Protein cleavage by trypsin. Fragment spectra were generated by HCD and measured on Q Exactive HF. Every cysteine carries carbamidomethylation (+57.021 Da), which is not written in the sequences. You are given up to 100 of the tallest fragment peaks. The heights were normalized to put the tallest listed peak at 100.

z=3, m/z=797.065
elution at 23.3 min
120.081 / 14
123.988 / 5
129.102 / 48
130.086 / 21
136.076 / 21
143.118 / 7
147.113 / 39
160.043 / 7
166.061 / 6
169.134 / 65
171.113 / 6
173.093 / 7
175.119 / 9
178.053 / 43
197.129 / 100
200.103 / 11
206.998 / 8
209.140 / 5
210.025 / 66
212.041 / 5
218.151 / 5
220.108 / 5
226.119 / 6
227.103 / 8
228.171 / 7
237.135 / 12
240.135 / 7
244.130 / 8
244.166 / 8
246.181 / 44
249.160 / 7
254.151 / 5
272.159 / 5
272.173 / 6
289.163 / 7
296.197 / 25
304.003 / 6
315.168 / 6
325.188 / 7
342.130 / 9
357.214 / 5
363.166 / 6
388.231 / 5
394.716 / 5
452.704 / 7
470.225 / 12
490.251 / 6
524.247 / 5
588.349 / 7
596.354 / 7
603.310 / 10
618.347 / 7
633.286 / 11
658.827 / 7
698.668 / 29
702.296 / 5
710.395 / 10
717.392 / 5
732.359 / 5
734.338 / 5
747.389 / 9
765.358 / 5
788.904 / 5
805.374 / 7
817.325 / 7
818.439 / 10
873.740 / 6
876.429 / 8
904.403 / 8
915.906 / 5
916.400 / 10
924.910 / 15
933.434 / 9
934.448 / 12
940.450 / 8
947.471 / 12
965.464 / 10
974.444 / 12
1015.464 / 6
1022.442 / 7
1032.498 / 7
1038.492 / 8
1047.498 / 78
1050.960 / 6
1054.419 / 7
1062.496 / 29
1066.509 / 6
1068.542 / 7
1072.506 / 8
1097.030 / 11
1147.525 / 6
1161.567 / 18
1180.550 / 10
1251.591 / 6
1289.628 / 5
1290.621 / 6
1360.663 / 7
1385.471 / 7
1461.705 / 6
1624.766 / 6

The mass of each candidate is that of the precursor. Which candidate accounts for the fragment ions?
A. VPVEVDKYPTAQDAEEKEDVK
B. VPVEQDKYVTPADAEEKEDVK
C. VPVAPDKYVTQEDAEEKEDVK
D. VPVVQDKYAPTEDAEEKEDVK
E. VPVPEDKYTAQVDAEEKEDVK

E. In terms of matched b and y ions, the counts are 14 for A, 13 for B, 13 for C, 13 for D and 19 for E.

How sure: 99%
Assignments:
y1-H2O: 129.102
y1-NH3: 130.086
imm. Y: 136.076
y1: 147.113
a2: 169.134
int(TA): 173.093
b2: 197.129
int(AQ): 200.103
int(PE): 227.103
y2-H2O: 228.171
int(DK): 244.130
y2: 246.181
b3: 296.197
int(PED): 342.130
int(PEDK): 470.225
y4: 490.251
y5: 618.347
int(PEDKY): 633.286
y18 3+: 698.668
int(PEDKYT): 734.338
y6: 747.389
y7: 876.429
y16 2+: 934.448
y8: 947.471
y18-H2O 2+: 1038.492
y18 2+: 1047.498
y9: 1062.496
b19 2+: 1072.506
y19 2+: 1097.030
y10: 1161.567
y11: 1289.628
y11 13C: 1290.621
y12: 1360.663
y13: 1461.705
y14: 1624.766